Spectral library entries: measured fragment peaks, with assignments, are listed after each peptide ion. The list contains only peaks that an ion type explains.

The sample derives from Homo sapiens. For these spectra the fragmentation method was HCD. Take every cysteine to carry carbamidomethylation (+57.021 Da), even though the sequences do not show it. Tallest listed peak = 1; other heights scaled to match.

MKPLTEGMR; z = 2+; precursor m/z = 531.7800
{158.093, 0.012} y1-NH3+,
{175.120, 0.089} y1+,
{183.150, 0.110} int(PL-CO),
{211.144, 0.053} int(PL),
{243.116, 0.027} b2-NH3+,
{260.143, 0.081} b2+,
{363.182, 0.064} y3+,
{393.204, 0.064} y7-H2O++,
{402.208, 0.184} y7++,
{466.256, 0.030} y8++,
{492.226, 0.029} y4+,
{498.254, 0.013} int(PLTEG),
{593.272, 0.201} y5+,
{706.358, 0.082} y6+,
{785.401, 0.016} y7-H2O+,
{786.389, 0.032} y7-NH3+,
{803.409, 1.000} y7+,
{931.507, 0.013} y8+
Confidence: highly likely

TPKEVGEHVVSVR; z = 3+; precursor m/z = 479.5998
{110.071, 0.450} imm(H),
{171.112, 0.232} a2+,
{175.118, 0.150} y1+,
{199.106, 0.090} b2+,
{226.154, 0.124} int(PK),
{310.175, 0.108} b3-NH3+,
{348.710, 0.336} y6++,
{361.219, 0.237} y3+,
{413.564, 0.167} y11+++,
{439.720, 0.388} b8++,
{441.742, 0.120} y8++,
{445.916, 1.000} y12+++,
{456.239, 0.051} b4+,
{460.286, 0.960} y4+,
{473.596, 0.171} prec-H2O+++,
{489.255, 0.132} b9++,
{491.275, 0.292} y9++,
{546.791, 0.144} y10-H2O++,
{555.310, 0.032} b5+,
{555.797, 0.481} y10++,
{559.355, 0.662} y5+,
{619.844, 0.786} y11++,
{668.371, 0.144} y12++,
{696.417, 0.128} y6+,
{741.376, 0.215} b7+,
{878.440, 0.049} b8+,
{882.484, 0.105} y8+,
{981.539, 0.074} y9+,
{1110.582, 0.060} y10+
Confidence: almost certain

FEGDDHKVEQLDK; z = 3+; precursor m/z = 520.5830
{102.056, 0.044} imm(E),
{110.072, 0.079} imm(H),
{120.081, 1.000} imm(F),
{129.102, 0.151} y1-H2O+,
{130.086, 0.086} y1-NH3+,
{147.113, 0.100} y1+,
{244.129, 0.025} y2-H2O+,
{249.124, 0.275} a2+,
{262.140, 0.089} y2+,
{277.119, 0.074} b2+,
{375.224, 0.046} y3+,
{425.141, 0.028} int(GDDH),
{498.777, 0.116} y8++,
{503.284, 0.032} y4+,
{556.289, 0.044} y9++,
{614.313, 0.024} y5-H2O+,
{632.325, 0.046} y5+,
{633.311, 0.043} y11-H2O++,
{642.315, 0.210} y11++,
{697.831, 0.077} y12-H2O++,
{706.836, 0.084} y12++,
{731.393, 0.082} y6+,
{859.488, 0.054} y7+
Confidence: almost certain

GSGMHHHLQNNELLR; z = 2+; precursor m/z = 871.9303
{110.071, 0.262} imm(H),
{175.119, 0.366} y1+,
{275.124, 0.070} int(HH),
{288.201, 0.046} y2+,
{401.283, 0.089} y3+,
{442.187, 0.330} a5+,
{470.181, 0.526} b5+,
{568.813, 0.069} y9++,
{579.247, 0.302} a6+,
{589.233, 0.069} b6-H2O+,
{607.239, 0.559} b6+,
{637.342, 0.265} y10++,
{644.379, 0.055} y5+,
{705.868, 0.246} y11++,
{716.299, 0.069} a7+,
{744.300, 0.294} b7+,
{758.416, 0.183} y6+,
{799.900, 0.083} y13++,
{857.391, 0.195} b8+,
{862.926, 0.451} prec-H2O++,
{863.419, 0.576} prec-NH3++,
{886.473, 0.372} y7+,
{999.555, 0.548} y8+,
{1136.614, 1.000} y9+,
{1273.678, 0.590} y10+
Confidence: almost certain

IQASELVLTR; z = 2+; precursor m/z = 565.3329
{158.093, 0.022} y1-NH3+,
{175.119, 0.115} y1+,
{197.130, 0.044} int(LT-H2O),
{199.071, 0.023} int(SE-H2O),
{200.103, 0.031} int(QA),
{215.139, 0.205} int(LT),
{217.082, 0.031} int(SE),
{225.124, 0.218} b2-NH3+,
{242.150, 0.377} b2+,
{243.134, 0.197} int(EL),
{259.140, 0.032} y2-NH3+,
{270.108, 0.029} int(ASE-H2O),
{276.167, 0.066} y2+,
{288.120, 0.026} int(ASE),
{313.188, 0.086} b3+,
{330.166, 0.026} int(SEL),
{372.227, 0.025} y3-NH3+,
{389.252, 0.173} y3+,
{401.202, 0.034} int(ASEL),
{488.320, 0.144} y4+,
{499.786, 0.067} y9-H2O++,
{500.284, 0.080} y9-H2O++ iso1,
{512.238, 0.023} b5-NH3+,
{601.404, 0.226} y5+,
{730.450, 0.114} y6+,
{817.479, 0.304} y7+,
{870.510, 0.045} y8-H2O+,
{888.517, 1.000} y8+,
{999.550, 0.137} y9-NH3+,
{1016.574, 0.047} y9+
Confidence: almost certain

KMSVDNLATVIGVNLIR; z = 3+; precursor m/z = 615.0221
{171.113, 0.026} int(IG),
{173.129, 0.069} int(TV-CO),
{175.120, 0.197} y1+,
{183.114, 0.051} int(TV-H2O),
{200.140, 0.022} int(NL-CO),
{201.124, 0.039} int(TV),
{219.079, 0.024} int(MS),
{228.134, 0.031} int(NL),
{230.077, 0.034} int(DN),
{271.141, 0.031} int(GVN),
{288.204, 0.038} y2+,
{515.331, 0.122} y4+,
{658.288, 0.046} b6-NH3+,
{671.422, 1.000} y6+,
{675.318, 0.064} b6+,
{784.505, 0.493} y7+,
{788.398, 0.215} b7+,
{859.437, 0.129} b8+,
{883.568, 0.116} y8+,
{942.478, 0.187} b9-H2O+,
{960.488, 0.119} b9+,
{984.625, 0.184} y9+,
{1041.541, 0.061} b10-H2O+,
{1055.665, 0.043} y10+,
{1059.550, 0.126} b10+
Confidence: almost certain